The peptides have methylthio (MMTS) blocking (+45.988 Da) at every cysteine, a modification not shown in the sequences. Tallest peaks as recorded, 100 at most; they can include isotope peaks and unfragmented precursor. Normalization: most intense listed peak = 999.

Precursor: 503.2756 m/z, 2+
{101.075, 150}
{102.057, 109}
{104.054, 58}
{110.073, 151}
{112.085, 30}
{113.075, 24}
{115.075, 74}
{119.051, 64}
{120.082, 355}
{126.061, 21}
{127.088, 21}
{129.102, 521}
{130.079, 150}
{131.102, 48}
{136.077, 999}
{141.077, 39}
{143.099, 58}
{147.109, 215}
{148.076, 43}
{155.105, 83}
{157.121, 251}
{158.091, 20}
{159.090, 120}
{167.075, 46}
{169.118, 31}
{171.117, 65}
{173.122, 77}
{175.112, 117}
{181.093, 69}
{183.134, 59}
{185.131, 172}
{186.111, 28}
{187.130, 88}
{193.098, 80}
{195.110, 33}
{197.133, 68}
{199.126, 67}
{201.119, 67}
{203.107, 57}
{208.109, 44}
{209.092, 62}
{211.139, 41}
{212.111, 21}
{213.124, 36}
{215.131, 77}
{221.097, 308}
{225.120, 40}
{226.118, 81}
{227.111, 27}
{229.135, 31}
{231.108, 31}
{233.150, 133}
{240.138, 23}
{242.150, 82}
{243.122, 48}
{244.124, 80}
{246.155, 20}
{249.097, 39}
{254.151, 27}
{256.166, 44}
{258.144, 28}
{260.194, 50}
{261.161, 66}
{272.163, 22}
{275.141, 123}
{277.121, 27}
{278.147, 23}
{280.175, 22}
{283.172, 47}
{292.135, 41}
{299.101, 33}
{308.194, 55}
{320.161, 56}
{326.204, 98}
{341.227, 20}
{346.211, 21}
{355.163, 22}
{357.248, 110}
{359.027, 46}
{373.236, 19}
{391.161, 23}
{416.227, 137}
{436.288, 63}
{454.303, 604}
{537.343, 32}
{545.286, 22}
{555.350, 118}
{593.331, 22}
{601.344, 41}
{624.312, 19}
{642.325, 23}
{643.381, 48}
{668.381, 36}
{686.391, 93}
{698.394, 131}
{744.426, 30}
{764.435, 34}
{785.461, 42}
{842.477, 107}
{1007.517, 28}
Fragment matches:
- y(2) +LK, 260.194
- y(3) +P, 357.248
- y(4) +P, 454.303
- y(5) +T, 555.350
- y(6) +M, 686.391
- y(7) +V, 785.461
- y(8) +G, 842.477
- b(3) +YGV, 320.161
- y(1)-18, 129.102
- y(4)-18, 436.288
- y(5)-18, 537.343
- y(6)-18, 668.381
- a(2), 193.098
- imm M, 104.054
- imm Y, 136.077
Call: YGVMTPPLK
ID confidence: 99%
Next best: nothing close
Modifications: none
Molecular formula: C47H76N10O12S
Share of listed intensity explained: 35%
Cleavages seen: 7 of 8
Source protein: Nudix hydrolase domain-containing protein (KY290_035353, A0ABQ7U9F4)
Protein positions: 745-753
Protein's organism: Solanum tuberosum
Residues the ladder does not order: L8-K9

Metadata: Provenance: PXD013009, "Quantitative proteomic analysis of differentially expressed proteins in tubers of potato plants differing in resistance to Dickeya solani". The sample was obtained from Solanum tuberosum. Experimental condition: material: tuber tissue. Enzyme used for proteolysis: trypsin. Which instrument? Q Exactive.